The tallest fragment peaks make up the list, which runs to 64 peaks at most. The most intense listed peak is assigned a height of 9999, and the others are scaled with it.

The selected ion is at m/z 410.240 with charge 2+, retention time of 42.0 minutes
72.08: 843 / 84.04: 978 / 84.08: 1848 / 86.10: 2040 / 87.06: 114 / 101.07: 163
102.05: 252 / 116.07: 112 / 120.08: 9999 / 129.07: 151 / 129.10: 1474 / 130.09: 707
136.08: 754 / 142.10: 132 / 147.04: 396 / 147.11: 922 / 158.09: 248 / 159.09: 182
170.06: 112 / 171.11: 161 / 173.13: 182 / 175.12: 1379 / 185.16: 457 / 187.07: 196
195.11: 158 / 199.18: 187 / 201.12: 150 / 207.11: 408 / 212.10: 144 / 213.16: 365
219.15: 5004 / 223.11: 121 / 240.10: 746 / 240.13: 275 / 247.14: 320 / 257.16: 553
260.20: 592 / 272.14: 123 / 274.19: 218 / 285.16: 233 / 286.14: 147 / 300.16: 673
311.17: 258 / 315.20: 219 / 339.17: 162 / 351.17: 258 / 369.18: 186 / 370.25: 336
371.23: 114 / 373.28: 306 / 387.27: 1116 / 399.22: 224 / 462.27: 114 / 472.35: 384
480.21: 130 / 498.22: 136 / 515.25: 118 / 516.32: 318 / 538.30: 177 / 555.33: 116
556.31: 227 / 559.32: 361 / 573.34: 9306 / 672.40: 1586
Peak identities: 175.12 y1+, 274.19 y2+, 387.27 y3+, 516.32 y4+, 573.34 y5+, 672.40 y6+, 247.14 b2+, 158.09 y1-NH3+, 257.16 y2-NH3+, 370.25 y3-NH3+, 555.33 y5-H2O+, 556.31 y5-NH3+, 219.15 a2+, 185.16 internal LV-CO, 187.07 internal GE, 213.16 internal LV, 286.14 internal VGE, 300.16 internal GEL, 399.22 internal VGEL, 72.08 imm. V, 84.04 imm. E-H2O, 86.10 imm. L/I, 102.05 imm. E, 120.08 imm. F
Ranked matches: {"FVGELVR": "99%"}
PTMs: none
Elemental formula: C38H62N10O10
Theoretical neutral mass: 818.4650 Da
Share of listed intensity explained: 73%
Backbone bonds with an ion: 6 of 6

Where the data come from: Source organism: Lathyrus oleraceus. Experimental condition: material: chloroplast membrane fraction; extract: sucrose gradient membrane fraction, in-gel tryptic digest. Proteolytic enzyme: trypsin. For these measurements the instrument was Orbitrap Eclipse.